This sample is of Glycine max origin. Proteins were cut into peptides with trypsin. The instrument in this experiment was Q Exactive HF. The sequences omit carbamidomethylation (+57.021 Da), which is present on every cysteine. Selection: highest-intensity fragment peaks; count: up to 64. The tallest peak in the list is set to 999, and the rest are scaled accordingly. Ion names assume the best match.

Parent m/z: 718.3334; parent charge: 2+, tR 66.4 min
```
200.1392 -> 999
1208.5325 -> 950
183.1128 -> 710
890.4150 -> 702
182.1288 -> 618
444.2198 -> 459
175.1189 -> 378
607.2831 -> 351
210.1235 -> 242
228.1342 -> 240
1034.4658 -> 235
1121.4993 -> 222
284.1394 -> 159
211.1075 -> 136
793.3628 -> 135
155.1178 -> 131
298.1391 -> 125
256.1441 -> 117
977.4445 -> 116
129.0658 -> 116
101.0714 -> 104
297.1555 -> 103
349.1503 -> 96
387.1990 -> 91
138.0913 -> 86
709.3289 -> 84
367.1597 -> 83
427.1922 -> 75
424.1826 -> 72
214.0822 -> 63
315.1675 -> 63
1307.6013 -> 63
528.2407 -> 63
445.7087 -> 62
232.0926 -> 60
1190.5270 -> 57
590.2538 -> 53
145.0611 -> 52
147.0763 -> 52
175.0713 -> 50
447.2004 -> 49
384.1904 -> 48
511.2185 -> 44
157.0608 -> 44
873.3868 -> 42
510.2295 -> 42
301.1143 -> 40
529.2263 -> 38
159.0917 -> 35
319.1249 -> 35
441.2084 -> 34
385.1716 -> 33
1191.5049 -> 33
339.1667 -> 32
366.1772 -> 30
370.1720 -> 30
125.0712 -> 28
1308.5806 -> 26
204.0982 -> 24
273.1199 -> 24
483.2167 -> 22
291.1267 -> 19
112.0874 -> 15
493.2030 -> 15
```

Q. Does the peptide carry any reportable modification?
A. The answer is no.

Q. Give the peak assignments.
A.
175.1189  y1 +R
387.1990  y3 +PD
444.2198  y4 +G
607.2831  y5 +Y
793.3628  y6 +W
890.4150  y7 +P
445.7087  y7^2+
977.4445  y8 +S
1034.4658  y9 +G
1121.4993  y10 +S
1208.5325  y11 +S
1307.6013  y12 +V
228.1342  b2 +QV
315.1675  b3 +S
273.1199  y2-NH3
370.1720  y3-NH3
427.1922  y4-NH3
590.2538  y5-NH3
873.3868  y7-NH3
1190.5270  y11-H2O
1191.5049  y11-NH3
210.1235  b2-H2O
211.1075  b2-NH3
297.1555  b3-H2O
298.1391  b3-NH3
384.1904  b4-H2O
385.1716  b4-NH3
441.2084  b5-H2O
528.2407  b6-H2O
529.2263  b6-NH3
101.0714  a1
200.1392  a2
709.3289  parent-H2O^2+
145.0611  int. SG
147.0763  int. SS-CO
157.0608  int. SS-H2O
175.0713  int. SS
214.0822  int. SSG-H2O
232.0926  int. SSG
256.1441  int. PW-CO
284.1394  int. PW
319.1249  int. SSGS
447.2004  int. PWY
112.0874  immonium R-NH3
159.0917  immonium W

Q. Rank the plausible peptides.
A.
  QVSSGSPWYGPDR (very strong, 99%)

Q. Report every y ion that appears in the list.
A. y1, y3, y4, y5, y6, y7, y8, y9, y10, y11 and y12.